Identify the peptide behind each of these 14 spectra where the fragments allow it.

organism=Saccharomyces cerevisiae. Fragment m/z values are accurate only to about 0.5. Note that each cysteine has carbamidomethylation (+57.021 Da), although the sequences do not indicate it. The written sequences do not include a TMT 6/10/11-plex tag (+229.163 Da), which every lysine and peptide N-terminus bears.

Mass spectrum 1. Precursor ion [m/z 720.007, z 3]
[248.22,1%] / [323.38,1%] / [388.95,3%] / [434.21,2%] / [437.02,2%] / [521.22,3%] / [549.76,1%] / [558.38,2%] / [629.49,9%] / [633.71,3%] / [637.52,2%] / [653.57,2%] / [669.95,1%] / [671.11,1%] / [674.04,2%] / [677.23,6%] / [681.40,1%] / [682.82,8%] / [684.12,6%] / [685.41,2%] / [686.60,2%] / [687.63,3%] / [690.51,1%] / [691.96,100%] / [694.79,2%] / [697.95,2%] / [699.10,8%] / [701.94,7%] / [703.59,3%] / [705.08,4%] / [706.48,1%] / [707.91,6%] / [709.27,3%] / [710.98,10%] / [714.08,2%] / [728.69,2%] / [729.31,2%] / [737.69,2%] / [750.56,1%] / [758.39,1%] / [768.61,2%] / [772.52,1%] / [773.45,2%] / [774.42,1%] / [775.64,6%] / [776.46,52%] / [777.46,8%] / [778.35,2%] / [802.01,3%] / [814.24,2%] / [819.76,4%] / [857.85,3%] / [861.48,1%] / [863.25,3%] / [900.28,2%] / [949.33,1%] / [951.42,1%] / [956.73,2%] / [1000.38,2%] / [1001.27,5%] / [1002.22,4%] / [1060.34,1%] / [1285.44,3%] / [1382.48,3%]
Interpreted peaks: 521.22 y5 | 684.12 y6 | 900.28 y8 | 1060.34 y9 | 1285.44 y12 | 1382.48 y13 | 691.96 y13^2+ | 857.85 y16^2+ | 558.38 b3 | 629.49 b4 | 776.46 b5 | 682.82 y13-H2O^2+ | 777.46 b5 iso1
Top hit: TINAFPPGACSEYSGDSR [0.99]
Share of listed intensity explained: 60%
Source protein: Probable alpha-1,6-mannosyltransferase MNN10 (MNN10, P50108)
Taxon: Saccharomyces cerevisiae
Residues whose order the peaks leave open: T1-I2, P7-A9, S11-E12, S14-R18

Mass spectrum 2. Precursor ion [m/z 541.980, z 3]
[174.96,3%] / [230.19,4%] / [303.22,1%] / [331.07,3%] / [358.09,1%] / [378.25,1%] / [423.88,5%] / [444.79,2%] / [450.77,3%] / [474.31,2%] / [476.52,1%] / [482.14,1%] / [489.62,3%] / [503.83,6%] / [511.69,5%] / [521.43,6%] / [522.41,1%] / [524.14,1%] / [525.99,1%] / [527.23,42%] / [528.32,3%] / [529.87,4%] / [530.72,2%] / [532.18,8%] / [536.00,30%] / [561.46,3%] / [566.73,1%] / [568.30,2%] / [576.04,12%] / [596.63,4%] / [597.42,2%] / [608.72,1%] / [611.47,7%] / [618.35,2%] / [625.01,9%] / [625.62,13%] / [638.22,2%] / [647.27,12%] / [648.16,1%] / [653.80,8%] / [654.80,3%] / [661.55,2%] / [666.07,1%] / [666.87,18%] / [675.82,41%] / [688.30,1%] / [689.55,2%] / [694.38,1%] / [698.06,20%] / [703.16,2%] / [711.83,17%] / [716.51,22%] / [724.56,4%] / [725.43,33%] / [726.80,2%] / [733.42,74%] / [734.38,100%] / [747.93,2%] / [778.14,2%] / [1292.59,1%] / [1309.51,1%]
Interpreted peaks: 174.96 y1 | 561.46 y5 | 618.35 y6 | 647.27 y10^2+ | 331.07 b1 | 423.88 b4^2+ | 503.83 b5^2+ | 532.18 b6^2+ | 576.04 b7^2+ | 625.62 b8^2+ | 675.82 b9^2+ | 725.43 b10^2+ | 666.87 b9-H2O^2+ | 716.51 b10-H2O^2+ | 536.00 p-H2O^3+
Top hit: TTGKCGSVTVR [0.99]
Share of listed intensity explained: 37%
Source protein: Small ribosomal subunit protein uS5 (RPS2, P25443)
Taxon: Saccharomyces cerevisiae
Residues whose order the peaks leave open: T2-K4

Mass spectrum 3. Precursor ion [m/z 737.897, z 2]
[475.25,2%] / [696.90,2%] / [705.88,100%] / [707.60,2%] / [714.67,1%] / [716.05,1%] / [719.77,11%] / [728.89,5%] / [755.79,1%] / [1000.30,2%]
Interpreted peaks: -
Top hit: unknown

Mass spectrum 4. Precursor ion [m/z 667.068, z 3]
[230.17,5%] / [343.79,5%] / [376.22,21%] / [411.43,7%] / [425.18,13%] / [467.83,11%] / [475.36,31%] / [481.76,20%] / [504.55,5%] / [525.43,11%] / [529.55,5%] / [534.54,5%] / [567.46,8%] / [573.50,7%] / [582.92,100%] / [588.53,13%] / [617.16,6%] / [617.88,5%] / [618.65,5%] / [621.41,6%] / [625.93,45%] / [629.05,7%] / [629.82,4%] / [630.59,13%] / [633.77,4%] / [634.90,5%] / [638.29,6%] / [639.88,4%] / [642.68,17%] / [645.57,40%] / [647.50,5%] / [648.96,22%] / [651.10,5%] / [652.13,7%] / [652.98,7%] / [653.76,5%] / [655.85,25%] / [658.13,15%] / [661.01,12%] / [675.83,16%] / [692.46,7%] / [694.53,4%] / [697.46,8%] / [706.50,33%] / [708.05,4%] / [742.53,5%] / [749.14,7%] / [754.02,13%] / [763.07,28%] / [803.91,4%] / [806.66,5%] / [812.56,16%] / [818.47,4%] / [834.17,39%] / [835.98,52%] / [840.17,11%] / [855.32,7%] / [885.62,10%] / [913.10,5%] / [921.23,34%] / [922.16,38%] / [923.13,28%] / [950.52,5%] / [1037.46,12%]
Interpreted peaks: 376.22 y1 | 475.36 y2 | 588.53 y3 | 950.52 y6 | 1037.46 y7 | 835.98 y10^2+ | 481.76 b4^2+ | 525.43 b5^2+ | 582.92 b6^2+ | 706.50 b8^2+ | 763.07 b9^2+ | 812.56 b10^2+ | 754.02 b9-H2O^2+
Top hit: VKYISDCSIVK [0.99]
Share of listed intensity explained: 38%
Source protein: Uncharacterized oxidoreductase YNL181W (PBR1, P53878)
Taxon: Saccharomyces cerevisiae
Residues whose order the peaks leave open: K2-I4, C7-S8

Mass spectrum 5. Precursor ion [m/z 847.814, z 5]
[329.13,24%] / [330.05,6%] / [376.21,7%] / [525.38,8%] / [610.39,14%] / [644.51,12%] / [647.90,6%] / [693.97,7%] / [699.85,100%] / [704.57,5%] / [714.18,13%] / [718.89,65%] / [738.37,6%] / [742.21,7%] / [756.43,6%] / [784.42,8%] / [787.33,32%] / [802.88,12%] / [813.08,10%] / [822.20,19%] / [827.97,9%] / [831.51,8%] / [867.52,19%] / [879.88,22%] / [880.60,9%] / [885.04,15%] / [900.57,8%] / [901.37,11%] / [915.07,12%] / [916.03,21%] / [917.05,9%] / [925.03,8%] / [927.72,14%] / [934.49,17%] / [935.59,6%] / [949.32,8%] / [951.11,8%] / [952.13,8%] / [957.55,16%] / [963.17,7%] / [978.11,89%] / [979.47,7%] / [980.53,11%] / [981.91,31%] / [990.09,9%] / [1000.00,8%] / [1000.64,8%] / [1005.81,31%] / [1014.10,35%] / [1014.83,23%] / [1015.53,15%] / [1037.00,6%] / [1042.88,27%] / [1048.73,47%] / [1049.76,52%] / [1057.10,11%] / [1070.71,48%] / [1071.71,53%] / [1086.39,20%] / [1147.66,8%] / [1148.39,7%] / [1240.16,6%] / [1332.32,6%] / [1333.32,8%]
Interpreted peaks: -
Top hit: no reliable match

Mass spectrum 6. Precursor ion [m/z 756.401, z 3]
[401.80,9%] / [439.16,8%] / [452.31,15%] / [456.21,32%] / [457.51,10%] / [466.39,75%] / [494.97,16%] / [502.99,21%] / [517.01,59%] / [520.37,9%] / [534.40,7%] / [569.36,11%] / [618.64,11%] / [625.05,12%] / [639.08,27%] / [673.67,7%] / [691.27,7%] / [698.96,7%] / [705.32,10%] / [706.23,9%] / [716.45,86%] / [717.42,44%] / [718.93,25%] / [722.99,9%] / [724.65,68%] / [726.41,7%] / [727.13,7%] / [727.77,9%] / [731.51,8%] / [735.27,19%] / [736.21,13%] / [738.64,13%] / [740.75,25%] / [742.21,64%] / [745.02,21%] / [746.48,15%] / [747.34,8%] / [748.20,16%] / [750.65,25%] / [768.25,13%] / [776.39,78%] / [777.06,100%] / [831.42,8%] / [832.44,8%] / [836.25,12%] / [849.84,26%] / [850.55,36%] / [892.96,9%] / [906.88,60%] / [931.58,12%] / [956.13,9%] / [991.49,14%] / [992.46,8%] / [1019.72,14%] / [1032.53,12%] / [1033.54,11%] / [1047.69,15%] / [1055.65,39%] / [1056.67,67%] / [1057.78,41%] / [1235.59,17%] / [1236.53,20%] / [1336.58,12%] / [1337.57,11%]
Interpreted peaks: 456.21 y4 | 569.36 y5 | 716.45 y6 | 831.42 y7 | 991.49 y8 | 1235.59 y10 | 618.64 y10^2+ | 1336.58 y11 | 401.80 b3^2+ | 931.58 b4 | 466.39 b4^2+ | 1032.53 b5 | 517.01 b5^2+ | 639.08 b7^2+ | 718.93 b8^2+ | 776.39 b9^2+ | 849.84 b10^2+ | 906.88 b11^2+ | 439.16 y4-NH3 | 673.67 a2 | 750.65 p-H2O^3+ | 717.42 y6 iso1 | 992.46 y8 iso1 | 1337.57 y11 iso1
Top hit: NKTETPFCDFLPSPR [0.99]
Share of listed intensity explained: 45%
Source protein: Polynucleotide 5'-hydroxyl-kinase GRC3 (GRC3, Q07845)
Taxon: Saccharomyces cerevisiae
Residues whose order the peaks leave open: N1-T3, P6-F7, P12-R15

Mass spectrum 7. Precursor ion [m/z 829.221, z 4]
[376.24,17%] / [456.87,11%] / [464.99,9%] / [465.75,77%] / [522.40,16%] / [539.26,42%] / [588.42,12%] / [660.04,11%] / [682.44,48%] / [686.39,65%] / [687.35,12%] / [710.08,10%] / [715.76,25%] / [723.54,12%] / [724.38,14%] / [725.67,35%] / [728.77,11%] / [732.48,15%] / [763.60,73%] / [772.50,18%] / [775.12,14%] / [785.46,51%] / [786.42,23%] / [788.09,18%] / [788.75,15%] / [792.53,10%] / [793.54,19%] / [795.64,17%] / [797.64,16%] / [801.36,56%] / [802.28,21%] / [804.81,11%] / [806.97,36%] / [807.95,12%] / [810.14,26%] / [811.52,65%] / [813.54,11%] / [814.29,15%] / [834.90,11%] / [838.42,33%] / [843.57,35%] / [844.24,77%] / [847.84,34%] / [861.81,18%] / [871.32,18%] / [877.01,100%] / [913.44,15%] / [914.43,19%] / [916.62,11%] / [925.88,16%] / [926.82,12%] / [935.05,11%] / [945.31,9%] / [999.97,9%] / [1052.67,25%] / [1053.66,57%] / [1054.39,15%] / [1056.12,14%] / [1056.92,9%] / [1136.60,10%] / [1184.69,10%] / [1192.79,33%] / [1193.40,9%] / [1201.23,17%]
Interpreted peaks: 376.24 y1 | 539.26 y2 | 686.39 y3 | 785.46 y4 | 913.44 y5 | 814.29 y9^2+ | 935.05 y11^2+ | 1056.12 y13^2+ | 1192.79 y15^2+ | 465.75 b4^2+ | 788.09 b9^2+ | 682.44 b11^3+ | 725.67 b12^3+ | 763.60 b13^3+ | 1201.23 b14^2+ | 801.36 b14^3+ | 522.40 b5^2+ or y2-NH3 | 844.24 b10^2+ or b15^3+ | 877.01 y17^3+ or b16^3+ | 687.35 y3 iso1 | 786.42 y4 iso1
Top hit: KVEDICNEQIKENLQVFYK [0.99]
Share of listed intensity explained: 51%
Source protein: Alanine--tRNA ligase, mitochondrial (ALA1, P40825)
Taxon: Saccharomyces cerevisiae
Residues whose order the peaks leave open: K1-D4, I5-C6, N7-E8

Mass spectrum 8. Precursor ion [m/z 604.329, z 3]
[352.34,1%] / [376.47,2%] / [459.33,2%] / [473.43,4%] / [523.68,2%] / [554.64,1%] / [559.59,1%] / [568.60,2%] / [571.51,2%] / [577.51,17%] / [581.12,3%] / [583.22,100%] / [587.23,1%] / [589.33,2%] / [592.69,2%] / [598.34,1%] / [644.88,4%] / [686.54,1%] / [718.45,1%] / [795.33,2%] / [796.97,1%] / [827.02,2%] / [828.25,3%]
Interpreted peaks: -
Top hit: unknown

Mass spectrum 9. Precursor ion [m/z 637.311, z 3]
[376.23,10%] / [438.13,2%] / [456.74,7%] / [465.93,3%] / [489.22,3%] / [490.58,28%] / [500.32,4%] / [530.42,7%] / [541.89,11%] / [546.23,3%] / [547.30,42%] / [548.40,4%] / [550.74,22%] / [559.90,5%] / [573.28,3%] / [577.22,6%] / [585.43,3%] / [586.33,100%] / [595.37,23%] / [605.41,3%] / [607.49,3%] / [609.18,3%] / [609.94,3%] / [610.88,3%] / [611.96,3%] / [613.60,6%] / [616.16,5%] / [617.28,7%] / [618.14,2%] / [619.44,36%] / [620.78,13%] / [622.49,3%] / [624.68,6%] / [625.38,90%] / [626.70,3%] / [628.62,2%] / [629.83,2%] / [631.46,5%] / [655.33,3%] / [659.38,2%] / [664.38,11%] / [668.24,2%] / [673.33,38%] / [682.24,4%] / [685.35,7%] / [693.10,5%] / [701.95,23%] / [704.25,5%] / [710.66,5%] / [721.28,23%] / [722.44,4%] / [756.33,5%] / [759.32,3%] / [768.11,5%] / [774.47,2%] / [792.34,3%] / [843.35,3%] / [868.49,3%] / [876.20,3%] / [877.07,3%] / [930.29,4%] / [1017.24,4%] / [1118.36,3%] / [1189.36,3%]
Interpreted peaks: 376.23 y1 | 547.30 y3 | 721.28 y5 | 792.34 y6 | 490.58 y8^2+ | 609.18 b3 | 756.33 b4 | 843.35 b5 | 930.29 b6 | 1118.36 b8 | 595.37 b9^2+ | 682.24 b11^2+ | 617.28 y4-NH3 | 550.74 b8-H2O^2+ | 586.33 b9-H2O^2+ | 673.33 b11-H2O^2+ | 701.95 y12^2+ or b12-H2O^2+ | 548.40 y3 iso1 | 618.14 y4-NH3 iso1 | 722.44 y5 iso1
Top hit: DYTM(ox)SSSTASSGNK [0.99]
Share of listed intensity explained: 53%
Source protein: Magnesium transporter ALR1 (ALR1, Q08269)
Taxon: Saccharomyces cerevisiae
Residues whose order the peaks leave open: D1-T3, S7-T8, G12-N13

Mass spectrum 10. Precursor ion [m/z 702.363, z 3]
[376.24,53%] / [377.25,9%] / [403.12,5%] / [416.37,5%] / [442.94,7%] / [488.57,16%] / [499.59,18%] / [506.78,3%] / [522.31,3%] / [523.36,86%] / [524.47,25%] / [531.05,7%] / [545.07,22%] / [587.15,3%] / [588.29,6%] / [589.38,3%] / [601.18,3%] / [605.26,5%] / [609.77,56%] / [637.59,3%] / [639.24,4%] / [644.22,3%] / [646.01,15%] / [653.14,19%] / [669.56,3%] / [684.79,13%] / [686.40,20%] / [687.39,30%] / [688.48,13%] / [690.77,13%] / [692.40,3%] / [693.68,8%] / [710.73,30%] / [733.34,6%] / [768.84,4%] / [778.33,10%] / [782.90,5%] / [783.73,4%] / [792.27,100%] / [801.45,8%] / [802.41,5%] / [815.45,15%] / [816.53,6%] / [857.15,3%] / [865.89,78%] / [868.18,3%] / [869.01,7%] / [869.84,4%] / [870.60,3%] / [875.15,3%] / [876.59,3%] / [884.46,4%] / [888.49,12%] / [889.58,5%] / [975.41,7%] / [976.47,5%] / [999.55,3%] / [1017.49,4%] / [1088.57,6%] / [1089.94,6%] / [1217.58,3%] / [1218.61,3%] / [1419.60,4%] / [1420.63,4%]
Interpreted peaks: 376.24 y1 | 523.36 y2 | 686.40 y3 | 801.45 y4 | 888.49 y5 | 1017.49 y6 | 646.01 y8^2+ | 416.37 b1 | 588.29 b3 | 687.39 b4 | 815.45 b5 | 975.41 b6 | 488.57 b6^2+ | 1088.57 b7 | 545.07 b7^2+ | 1217.58 b8 | 609.77 b8^2+ | 653.14 b9^2+ | 1419.60 b10 | 710.73 b10^2+ | 792.27 b11^2+ | 865.89 b12^2+ | 782.90 b11-H2O^2+ | 377.25 y1 iso1 | 524.47 y2 iso1 | 589.38 b3 iso1 | 688.48 b4 iso1 | 802.41 y4 iso1 | 816.53 b5 iso1 | 889.58 y5 iso1 | 976.47 b6 iso1
Top hit: WTAVQCLESDYFK [0.99]
Share of listed intensity explained: 80%
Source protein: Serine/threonine-protein kinase KIN28 (KIN28, P06242)
Taxon: Saccharomyces cerevisiae
Residues whose order the peaks leave open: T2-A3

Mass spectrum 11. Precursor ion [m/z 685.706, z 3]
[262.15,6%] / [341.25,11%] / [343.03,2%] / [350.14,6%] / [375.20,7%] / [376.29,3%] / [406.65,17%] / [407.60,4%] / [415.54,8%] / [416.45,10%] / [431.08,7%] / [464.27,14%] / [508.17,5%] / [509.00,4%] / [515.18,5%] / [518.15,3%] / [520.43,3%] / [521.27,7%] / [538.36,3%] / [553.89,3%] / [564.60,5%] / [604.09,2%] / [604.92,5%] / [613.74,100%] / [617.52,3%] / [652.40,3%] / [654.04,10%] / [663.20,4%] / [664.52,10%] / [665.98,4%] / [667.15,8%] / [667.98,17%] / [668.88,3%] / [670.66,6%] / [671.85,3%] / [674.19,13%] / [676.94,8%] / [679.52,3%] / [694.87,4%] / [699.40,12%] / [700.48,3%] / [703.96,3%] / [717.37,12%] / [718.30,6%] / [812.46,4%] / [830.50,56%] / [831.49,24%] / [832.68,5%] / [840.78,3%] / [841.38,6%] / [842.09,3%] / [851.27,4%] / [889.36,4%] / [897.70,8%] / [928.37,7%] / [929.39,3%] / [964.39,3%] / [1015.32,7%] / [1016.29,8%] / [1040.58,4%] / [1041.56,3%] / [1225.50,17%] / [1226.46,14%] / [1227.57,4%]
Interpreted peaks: 262.15 y2 | 375.20 y3 | 538.36 y4 | 667.15 y5 | 928.37 y7 | 1015.32 y8 | 508.17 y8^2+ | 1225.50 y10 | 613.74 y10^2+ | 717.37 b5 | 830.50 b6 | 464.27 b7^2+ | 1040.58 b8 | 694.87 b11^2+ | 897.70 b14^2+ | 699.40 b5-H2O | 812.46 b6-H2O | 376.29 y3 iso1 | 700.48 b5-H2O iso1 | 718.30 b5 iso1 | 831.49 b6 iso1 | 929.39 y7 iso1 | 1041.56 b8 iso1 | 1226.46 y10 iso1
Top hit: TAITTLPISNM(ox)EYLSR [0.99]
Share of listed intensity explained: 59%
Source protein: Lysophosphatidic acid:oleoyl-CoA acyltransferase 1 (LOA1, Q06508)
Taxon: Saccharomyces cerevisiae
Residues whose order the peaks leave open: T1-T5, N10-M11, S15-R16

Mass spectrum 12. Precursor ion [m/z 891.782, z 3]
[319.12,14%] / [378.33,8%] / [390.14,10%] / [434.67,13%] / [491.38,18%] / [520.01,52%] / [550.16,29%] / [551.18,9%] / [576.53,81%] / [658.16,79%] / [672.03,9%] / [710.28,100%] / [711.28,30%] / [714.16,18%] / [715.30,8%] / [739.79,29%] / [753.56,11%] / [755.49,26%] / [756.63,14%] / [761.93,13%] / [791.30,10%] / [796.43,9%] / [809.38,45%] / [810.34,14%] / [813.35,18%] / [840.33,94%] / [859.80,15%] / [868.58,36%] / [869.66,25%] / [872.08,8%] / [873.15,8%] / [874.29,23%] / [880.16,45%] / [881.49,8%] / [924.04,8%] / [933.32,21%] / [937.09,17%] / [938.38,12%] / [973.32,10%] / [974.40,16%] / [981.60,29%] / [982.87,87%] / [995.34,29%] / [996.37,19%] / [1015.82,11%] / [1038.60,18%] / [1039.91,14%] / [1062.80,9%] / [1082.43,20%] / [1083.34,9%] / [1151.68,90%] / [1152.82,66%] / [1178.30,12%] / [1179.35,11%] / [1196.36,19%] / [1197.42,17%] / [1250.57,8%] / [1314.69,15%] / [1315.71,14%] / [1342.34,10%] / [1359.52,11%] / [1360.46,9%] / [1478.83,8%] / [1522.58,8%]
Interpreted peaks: 319.12 y3 | 390.14 y4 | 550.16 y5 | 710.28 y6 | 809.38 y7 | 938.38 y8 | 995.34 y9 | 1082.43 y10 | 1196.36 y11 | 1359.52 y12 | 1522.58 y13 | 761.93 y13^2+ | 755.49 b5 | 378.33 b5^2+ | 981.60 b7 | 1038.60 b8 | 520.01 b8^2+ | 1151.68 b9 | 576.53 b9^2+ | 1314.69 b10 | 658.16 b10^2+ | 796.43 b12^2+ | 840.33 b13^2+ | 933.32 b15^2+ | 982.87 b16^2+ | 1062.80 b17^2+ | 1250.57 b21^2+ | 791.30 y7-H2O | 924.04 b15-H2O^2+ | 868.58 b14^2+ or b6 | 551.18 y5 iso1 | 711.28 y6 iso1 | 756.63 b5 iso1 | 810.34 y7 iso1 | 996.37 y9 iso1 | 1083.34 y10 iso1 | 1152.82 b9 iso1 | 1197.42 y11 iso1 | 1315.71 b10 iso1 | 1360.46 y12 iso1
Top hit: AVQNIILGIYYNSGEVCCAGSR [0.99]
Share of listed intensity explained: 76%
Source protein: Potassium-activated aldehyde dehydrogenase, mitochondrial (ALD4, P46367)
Taxon: Saccharomyces cerevisiae
Residues whose order the peaks leave open: A1-I5, G20-S21

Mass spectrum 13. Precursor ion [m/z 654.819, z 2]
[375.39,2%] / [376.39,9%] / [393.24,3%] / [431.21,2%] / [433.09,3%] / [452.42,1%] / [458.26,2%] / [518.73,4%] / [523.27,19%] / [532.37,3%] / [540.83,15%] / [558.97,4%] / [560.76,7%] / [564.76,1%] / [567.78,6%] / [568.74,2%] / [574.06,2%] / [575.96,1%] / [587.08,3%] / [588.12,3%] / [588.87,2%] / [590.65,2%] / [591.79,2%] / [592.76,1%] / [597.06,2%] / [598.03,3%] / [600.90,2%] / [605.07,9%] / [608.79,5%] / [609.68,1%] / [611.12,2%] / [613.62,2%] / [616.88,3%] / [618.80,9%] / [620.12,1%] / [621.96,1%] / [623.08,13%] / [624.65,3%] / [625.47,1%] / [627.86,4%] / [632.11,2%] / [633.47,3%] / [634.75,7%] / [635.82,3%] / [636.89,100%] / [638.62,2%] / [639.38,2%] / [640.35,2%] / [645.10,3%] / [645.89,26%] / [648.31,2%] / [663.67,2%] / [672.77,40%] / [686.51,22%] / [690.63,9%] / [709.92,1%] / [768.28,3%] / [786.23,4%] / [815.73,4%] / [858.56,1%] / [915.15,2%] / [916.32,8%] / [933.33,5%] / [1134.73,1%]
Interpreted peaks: -
Top hit: unassigned

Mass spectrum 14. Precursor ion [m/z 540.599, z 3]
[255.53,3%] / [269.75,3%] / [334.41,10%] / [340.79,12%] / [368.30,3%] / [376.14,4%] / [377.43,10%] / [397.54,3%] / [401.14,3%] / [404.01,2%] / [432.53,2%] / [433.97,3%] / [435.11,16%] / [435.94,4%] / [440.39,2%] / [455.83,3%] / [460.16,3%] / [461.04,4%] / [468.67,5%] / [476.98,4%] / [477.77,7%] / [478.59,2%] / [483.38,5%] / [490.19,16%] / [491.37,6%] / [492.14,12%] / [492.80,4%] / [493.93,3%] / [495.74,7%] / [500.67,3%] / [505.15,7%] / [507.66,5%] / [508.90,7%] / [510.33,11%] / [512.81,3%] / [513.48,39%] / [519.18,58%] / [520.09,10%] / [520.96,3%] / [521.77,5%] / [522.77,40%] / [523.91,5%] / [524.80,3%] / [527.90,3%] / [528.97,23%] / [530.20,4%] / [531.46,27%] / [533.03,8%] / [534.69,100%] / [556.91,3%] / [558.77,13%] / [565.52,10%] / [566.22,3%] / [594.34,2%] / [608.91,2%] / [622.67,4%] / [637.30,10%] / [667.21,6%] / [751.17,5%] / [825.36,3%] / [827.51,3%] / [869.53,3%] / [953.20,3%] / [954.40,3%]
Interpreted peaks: 490.19 y2 | 637.30 y3 | 751.17 y4 | 401.14 b2 | 334.41 b4^2+ | 377.43 b5^2+ | 435.11 b6^2+ | 492.14 b7^2+ | 565.52 b8^2+ | 622.67 b9^2+ | 510.33 a3 | 534.69 p-H2O^3+ | 491.37 y2 iso1
Top hit: GNHESDNM(ox)NK [0.99]
Share of listed intensity explained: 35%
Source protein: Serine/threonine-protein phosphatase T (PPT1, P53043)
Taxon: Saccharomyces cerevisiae
Residues whose order the peaks leave open: G1-N2, H3-E4